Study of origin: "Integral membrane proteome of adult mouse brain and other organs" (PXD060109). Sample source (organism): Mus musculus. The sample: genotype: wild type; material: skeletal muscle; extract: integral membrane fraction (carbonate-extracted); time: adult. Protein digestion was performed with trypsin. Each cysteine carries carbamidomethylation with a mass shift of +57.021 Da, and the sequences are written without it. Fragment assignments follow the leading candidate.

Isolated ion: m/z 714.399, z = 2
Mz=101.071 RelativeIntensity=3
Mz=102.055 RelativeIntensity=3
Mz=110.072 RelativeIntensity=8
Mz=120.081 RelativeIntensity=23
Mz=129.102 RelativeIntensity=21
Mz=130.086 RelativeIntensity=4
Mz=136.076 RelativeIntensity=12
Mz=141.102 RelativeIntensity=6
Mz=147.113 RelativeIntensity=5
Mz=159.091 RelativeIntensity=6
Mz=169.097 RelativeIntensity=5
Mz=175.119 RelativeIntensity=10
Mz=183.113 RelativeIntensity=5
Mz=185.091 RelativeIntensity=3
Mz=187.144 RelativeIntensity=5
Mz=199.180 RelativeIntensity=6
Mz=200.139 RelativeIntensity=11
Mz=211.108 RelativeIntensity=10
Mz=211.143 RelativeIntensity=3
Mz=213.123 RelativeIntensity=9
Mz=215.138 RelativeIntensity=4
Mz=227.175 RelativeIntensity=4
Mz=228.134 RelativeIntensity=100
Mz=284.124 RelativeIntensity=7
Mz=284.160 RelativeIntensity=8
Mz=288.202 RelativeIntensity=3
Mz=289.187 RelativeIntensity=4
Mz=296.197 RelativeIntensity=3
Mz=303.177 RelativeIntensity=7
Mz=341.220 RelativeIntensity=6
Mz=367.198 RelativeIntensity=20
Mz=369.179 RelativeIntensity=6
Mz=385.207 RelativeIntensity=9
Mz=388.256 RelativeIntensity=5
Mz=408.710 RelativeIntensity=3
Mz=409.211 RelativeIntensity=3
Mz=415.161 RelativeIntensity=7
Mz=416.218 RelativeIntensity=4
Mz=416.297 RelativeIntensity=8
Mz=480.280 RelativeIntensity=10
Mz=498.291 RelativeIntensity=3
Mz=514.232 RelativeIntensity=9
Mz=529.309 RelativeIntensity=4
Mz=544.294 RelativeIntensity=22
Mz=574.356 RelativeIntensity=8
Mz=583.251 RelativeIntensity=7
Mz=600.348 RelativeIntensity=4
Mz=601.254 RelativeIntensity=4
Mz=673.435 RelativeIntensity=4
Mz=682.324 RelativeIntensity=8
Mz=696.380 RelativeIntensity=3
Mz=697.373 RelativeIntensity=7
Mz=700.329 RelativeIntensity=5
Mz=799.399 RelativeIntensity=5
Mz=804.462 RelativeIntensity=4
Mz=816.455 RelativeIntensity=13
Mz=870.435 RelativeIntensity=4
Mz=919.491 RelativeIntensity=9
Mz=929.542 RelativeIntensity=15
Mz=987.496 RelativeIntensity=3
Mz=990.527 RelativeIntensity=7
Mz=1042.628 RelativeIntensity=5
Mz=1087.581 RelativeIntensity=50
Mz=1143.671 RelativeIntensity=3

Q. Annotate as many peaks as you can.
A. 147.113 is y1; 289.187 is y3; 388.256 is y4; 574.356 is y6; 804.462 is y8; 919.491 is y9; 990.527 is y10; 1087.581 is y11; 544.294 is y11++; 228.134 is b2; 341.220 is b3; 129.102 is y1-H2O; 130.086 is y1-NH3; 211.108 is b2-NH3; 200.139 is a2; 141.102 is internal PA-CO; 169.097 is internal PA; 211.143 is internal IP; 284.124 is internal PAD; 415.161 is internal PADM; 514.232 is internal PADMV

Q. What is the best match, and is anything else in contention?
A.
1. INIPADMVSVVAAK, almost certain

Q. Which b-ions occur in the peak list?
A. b2 and b3.